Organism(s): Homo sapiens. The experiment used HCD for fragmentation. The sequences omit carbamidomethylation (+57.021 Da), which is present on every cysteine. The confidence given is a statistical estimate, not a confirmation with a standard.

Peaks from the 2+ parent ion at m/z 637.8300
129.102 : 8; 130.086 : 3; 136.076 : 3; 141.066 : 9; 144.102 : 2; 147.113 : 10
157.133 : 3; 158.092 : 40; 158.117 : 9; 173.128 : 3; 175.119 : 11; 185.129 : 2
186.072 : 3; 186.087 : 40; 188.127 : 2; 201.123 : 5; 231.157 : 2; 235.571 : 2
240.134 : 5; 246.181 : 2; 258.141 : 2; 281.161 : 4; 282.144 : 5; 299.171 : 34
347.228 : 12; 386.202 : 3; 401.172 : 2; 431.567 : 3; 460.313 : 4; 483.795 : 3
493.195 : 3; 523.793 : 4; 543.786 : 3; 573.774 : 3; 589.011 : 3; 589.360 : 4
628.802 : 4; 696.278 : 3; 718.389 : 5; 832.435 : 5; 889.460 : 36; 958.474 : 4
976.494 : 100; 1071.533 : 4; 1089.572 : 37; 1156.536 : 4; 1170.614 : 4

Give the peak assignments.
147.113 (y1) | 246.181 (y2) | 347.228 (y3) | 460.313 (y4) | 589.360 (y5) | 718.389 (y6) | 832.435 (y7) | 889.460 (y8) | 976.494 (y9) | 1089.572 (y10) | 186.087 (b2) | 299.171 (b3) | 386.202 (b4) | 129.102 (y1-H2O) | 130.086 (y1-NH3) | 958.474 (y9-H2O) | 281.161 (b3-H2O) | 282.144 (b3-NH3) | 158.092 (a2) | 157.133 (internal AL-CO) | 173.128 (internal LS-CO) | 185.129 (internal AL) | 201.123 (internal LS)

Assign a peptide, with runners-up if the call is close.
NALSGNEELTVK 0.99